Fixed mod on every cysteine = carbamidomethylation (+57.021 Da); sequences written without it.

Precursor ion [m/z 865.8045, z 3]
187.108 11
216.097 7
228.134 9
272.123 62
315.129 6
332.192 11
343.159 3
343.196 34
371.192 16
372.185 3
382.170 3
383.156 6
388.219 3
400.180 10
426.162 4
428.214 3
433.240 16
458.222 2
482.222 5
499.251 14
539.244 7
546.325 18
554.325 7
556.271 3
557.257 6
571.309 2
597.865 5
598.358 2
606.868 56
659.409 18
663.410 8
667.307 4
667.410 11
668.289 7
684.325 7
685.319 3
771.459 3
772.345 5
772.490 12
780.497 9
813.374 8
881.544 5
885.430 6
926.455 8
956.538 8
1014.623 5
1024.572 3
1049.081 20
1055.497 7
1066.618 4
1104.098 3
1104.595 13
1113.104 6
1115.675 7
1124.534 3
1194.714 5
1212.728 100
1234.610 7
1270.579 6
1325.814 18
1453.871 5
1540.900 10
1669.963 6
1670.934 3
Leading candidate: VGDVQGQELESQLPTK(+114.04)IILTGQK 99%
Precursor mass error: +0.0 ppm | Explained intensity: 87% | Bond coverage: 18 of 22 | Species: Mus musculus | Observed mass: 2594.392 Da
Annotation: 216.097 -> internal SQ | 228.134 -> internal VQ | 272.123 -> b3 | 315.129 -> internal GQE | 332.192 -> y3 | 343.159 -> internal DVQ | 343.196 -> a4 | 371.192 -> b4 | 400.180 -> internal GDVQ | 428.214 -> internal GQEL | 433.240 -> y4 | 458.222 -> internal LESQ | 482.222 -> b5-NH3 | 499.251 -> b5 | 539.244 -> b6-NH3 | 546.325 -> y5 | 554.325 -> internal LPTK(+114.04) | 556.271 -> b6 | 597.865 -> y10-H2O++ | 598.358 -> y10-NH3++ | 606.868 -> y10++ | 659.409 -> y6 | 663.410 -> y11++ | 667.307 -> b7-NH3 | 667.410 -> internal PTK(+114.04)II | 684.325 -> b7 | 772.490 -> y7 | 780.497 -> internal PTK(+114.04)IIL | 813.374 -> b8 | 926.455 -> b9 | 956.538 -> y16++ | 1014.623 -> y8 | 1049.081 -> y18++ | 1055.497 -> b10 | 1104.098 -> y19-H2O++ | 1104.595 -> y19-NH3++ | 1113.104 -> y19++ | 1115.675 -> y9 | 1194.714 -> y10-H2O | 1212.728 -> y10 | 1270.579 -> b12 | 1325.814 -> y11 | 1453.871 -> y12 | 1540.900 -> y13

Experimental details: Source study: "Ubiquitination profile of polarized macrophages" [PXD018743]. Derived from Mus musculus. Sample conditions: material: macrophages; treatment: vehicle (PBS); extract: K-ε-GG ubiquitin remnant peptide enrichment. The protein sample was treated with trypsin for digestion. The instrument was Q Exactive, and the fragmentation method was HCD.